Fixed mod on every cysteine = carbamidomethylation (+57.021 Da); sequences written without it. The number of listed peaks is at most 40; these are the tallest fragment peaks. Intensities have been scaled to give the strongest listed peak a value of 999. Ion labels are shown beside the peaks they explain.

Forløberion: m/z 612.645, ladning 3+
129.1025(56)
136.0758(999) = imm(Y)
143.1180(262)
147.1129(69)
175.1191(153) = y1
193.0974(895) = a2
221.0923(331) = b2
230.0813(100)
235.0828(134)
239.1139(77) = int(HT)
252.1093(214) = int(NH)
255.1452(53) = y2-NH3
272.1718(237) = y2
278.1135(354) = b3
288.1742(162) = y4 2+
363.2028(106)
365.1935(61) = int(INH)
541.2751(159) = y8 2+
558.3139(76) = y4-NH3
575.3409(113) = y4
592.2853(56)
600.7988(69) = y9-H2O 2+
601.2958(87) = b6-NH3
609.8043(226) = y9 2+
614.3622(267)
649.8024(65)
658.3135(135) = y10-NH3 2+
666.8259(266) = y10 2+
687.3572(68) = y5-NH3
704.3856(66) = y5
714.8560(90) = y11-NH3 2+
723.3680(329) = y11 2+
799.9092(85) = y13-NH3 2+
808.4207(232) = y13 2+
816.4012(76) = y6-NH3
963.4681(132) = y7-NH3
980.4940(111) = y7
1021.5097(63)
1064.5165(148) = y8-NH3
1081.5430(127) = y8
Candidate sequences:
#1 GYGIINHTFEEFRPR (confidence 99%)
Calculated mass: 1834.9115 Da | Share of listed intensity explained: 84% | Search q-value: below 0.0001 | Measured neutral mass: 1834.913 Da | Order not shown by the fragments: G1-Y2, F9-E10, F12-R13

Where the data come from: The sample was obtained from Staphylococcus aureus. Experimental condition: strain: SA191REV (sequence type 239); material: cells; medium: LB. Enzyme used for proteolysis: trypsin. The peptides were measured on Q Exactive HF.